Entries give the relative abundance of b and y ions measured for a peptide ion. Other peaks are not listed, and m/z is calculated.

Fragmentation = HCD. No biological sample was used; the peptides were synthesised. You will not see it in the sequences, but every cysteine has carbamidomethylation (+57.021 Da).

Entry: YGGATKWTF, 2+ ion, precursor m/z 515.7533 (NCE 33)
```
(166.086 999) y1
(221.092 759) b2
(267.134 320) y2
(278.114 460) b3
(349.151 100) b4
(433.214 30) b8++
(450.198 60) b5
(453.213 100) y3
(578.293 80) b6
(581.308 220) y4
(682.356 220) y5
(753.393 100) y6
(764.373 160) b7
(810.414 210) y7
(865.420 130) b8
(867.436 500) y8
```

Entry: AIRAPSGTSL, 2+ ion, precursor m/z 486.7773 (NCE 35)
```
(132.102 729) y1
(185.128 60) b2
(219.134 999) y2
(255.163 40) b5++
(298.679 30) b6++
(320.182 30) y3
(327.190 40) b7++
(341.230 300) b3
(377.203 10) y4
(377.714 60) b8++
(394.717 10) y8++
(412.267 190) b4
(421.230 10) b9++
(509.319 40) b5
(561.288 30) y6
(596.352 260) b6
(632.325 20) y7
(653.373 619) b7
(754.421 539) b8
(788.426 160) y8
(841.453 280) b9
```

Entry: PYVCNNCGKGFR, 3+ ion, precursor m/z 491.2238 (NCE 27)
```
(175.119 30) y1
(261.123 230) b2
(282.666 10) y5++
(322.187 20) y2
(360.192 50) b3
(362.682 30) y6++
(379.209 160) y3
(419.703 20) y7++
(476.725 70) y8++
(507.304 20) y4
(520.222 20) b4
(556.740 599) y9++
(564.325 100) y5
(606.274 999) y10++
(687.806 629) y11++
(724.356 50) y6
(748.308 10) b6
(838.399 30) y7
(952.442 80) y8
(1112.472 60) y9
```

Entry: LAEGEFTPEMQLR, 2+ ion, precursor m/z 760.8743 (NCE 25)
```
(175.119 30) y1
(185.128 170) b2
(288.203 30) y2
(314.171 100) b3
(371.193 40) b4
(387.202 20) y6++
(416.262 40) y3
(437.726 10) y7++
(500.235 130) b5
(547.302 40) y4
(647.304 100) b6
(668.814 100) y11++
(676.345 20) y5
(704.332 60) y12++
(748.351 150) b7
(773.397 999) y6
(874.445 420) y7
(1021.514 440) y8
(1105.487 10) b10
(1150.556 70) y9
(1207.578 210) y10
(1336.620 60) y11
```

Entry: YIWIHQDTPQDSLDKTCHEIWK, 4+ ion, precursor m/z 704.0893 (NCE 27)
```
(147.113 50) y1
(277.155 230) b2
(333.192 50) y2
(463.234 40) b3
(478.735 30) b7++
(529.259 30) b8++
(551.279 60) y8++
(577.785 40) b9++
(586.282 380) y14+++
(608.793 30) y9++
(699.328 40) b11++
(708.851 60) y11++
(712.378 30) y5
(746.680 310) y18+++
(747.013 380) b18+++
(766.364 140) y12++
(784.374 100) y19+++
(830.393 50) y13++
(846.401 999) y20+++
(872.408 30) y6
(878.920 310) y14++
(884.095 170) y21+++
(929.444 30) y15++
(956.462 90) b7
(971.471 20) b16++
(973.456 50) y7
(986.957 60) y16++
(1050.986 60) y17++
(1051.486 90) b17++
(1057.510 130) b8
(1119.516 40) y18++
(1120.016 50) b18++
```

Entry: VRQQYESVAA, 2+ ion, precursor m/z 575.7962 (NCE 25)
```
(161.092 999) y2
(256.177 30) b2
(260.160 70) y3
(338.182 50) b5++
(347.193 50) y4
(402.704 140) b6++
(446.220 450) b7++
(476.235 140) y5
(495.754 290) b8++
(512.294 110) b4
(531.272 250) b9++
(675.357 140) b5
(804.400 290) b6
(891.432 659) b7
(990.500 999) b8
(1061.537 40) b9
```

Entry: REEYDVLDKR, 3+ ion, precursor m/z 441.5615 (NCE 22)
```
(152.111 210) y2++
(175.119 50) y1
(209.624 30) y3++
(266.166 250) y4++
(286.151 10) b2
(303.214 270) y2
(315.700 969) y5++
(347.146 50) b5++
(373.214 60) y6++
(396.680 20) b6++
(415.194 190) b3
(418.241 470) y3
(453.222 20) b7++
(454.745 50) y7++
(531.325 509) y4
(578.257 110) b4
(583.788 40) y9++
(630.393 90) y5
(693.284 999) b5
(745.420 40) y6
(792.352 300) b6
(1020.463 110) b8
```

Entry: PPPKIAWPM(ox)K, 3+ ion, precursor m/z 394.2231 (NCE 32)
```
(147.113 150) y1
(195.113 130) b2
(196.104 30) y3++
(210.634 20) b4++
(267.176 30) b5++
(294.148 200) y2
(302.694 30) b6++
(391.201 999) y3
(395.734 90) b7++
(420.261 140) b4
(445.252 30) y7++
(493.778 190) y8++
(533.345 20) b5
(542.305 270) y9++
(577.280 110) y4
(604.382 50) b6
(648.317 110) y5
(761.401 100) y6
(790.461 30) b7
(889.496 40) y7
(986.549 50) y8
```

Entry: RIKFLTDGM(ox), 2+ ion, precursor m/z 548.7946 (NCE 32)
```
(166.053 999) y1
(223.075 390) y2
(270.192 60) b2
(338.102 100) y3
(380.247 60) b6++
(398.287 150) b3
(437.761 310) b7++
(439.149 130) y4
(466.272 60) b8++
(545.356 130) b4
(552.233 40) y5
(658.440 290) b5
(759.488 130) b6
(874.515 380) b7
(931.536 250) b8
```